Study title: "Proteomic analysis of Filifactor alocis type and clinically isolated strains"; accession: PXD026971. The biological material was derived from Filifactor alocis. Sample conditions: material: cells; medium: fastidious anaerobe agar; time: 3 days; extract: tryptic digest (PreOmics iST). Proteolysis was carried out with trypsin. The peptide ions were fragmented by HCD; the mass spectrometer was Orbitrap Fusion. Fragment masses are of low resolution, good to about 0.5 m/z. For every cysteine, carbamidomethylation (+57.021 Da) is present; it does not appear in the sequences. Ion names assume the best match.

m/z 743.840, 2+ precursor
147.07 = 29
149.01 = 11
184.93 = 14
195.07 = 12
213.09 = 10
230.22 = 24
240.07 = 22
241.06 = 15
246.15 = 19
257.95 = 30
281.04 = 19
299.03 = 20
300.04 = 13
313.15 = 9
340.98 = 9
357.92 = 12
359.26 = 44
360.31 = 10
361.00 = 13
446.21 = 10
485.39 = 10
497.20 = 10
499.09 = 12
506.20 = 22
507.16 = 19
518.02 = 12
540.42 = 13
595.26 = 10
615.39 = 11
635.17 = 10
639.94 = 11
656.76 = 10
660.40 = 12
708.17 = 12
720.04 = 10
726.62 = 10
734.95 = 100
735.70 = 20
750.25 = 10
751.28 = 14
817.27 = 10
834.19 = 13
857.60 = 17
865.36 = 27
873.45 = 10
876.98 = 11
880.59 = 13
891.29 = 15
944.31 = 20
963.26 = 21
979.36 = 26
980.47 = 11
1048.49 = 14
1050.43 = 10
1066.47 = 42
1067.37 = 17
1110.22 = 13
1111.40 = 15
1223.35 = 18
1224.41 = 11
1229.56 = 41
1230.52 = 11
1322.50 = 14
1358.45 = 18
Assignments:
- y_1, 147.07
- b_2-H2O, 240.07
- y_2, 246.15
- b_2, 257.95
- y_3, 359.26
- y_3 isotope, 360.31
- y_4, 506.20
- y_10^2, 615.39
- precursor-H2O^2, 734.95
- y_6, 750.25
- b_7-H2O, 834.19
- y_7, 865.36
- b_8-H2O, 963.26
- y_8, 979.36
- y_8 isotope, 980.47
- y_9-H2O, 1048.49
- y_9, 1066.47
- y_9 isotope, 1067.37
- b_9-NH3, 1111.40
- b_10-H2O, 1223.35
- y_10, 1229.56
- y_10 isotope, 1230.52
- b_11-H2O, 1322.50
- y_11, 1358.45
Peptide: QEYSNDDEFLVK
Confidence: 99%
Molecular formula: C65H95N15O25; Calculated mass: 1485.6624 Da; Matched intensity: 53%; Backbone bonds with an ion: 10 of 11; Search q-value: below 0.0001; Taxon: Filifactor alocis; Measured neutral mass: 1485.665 Da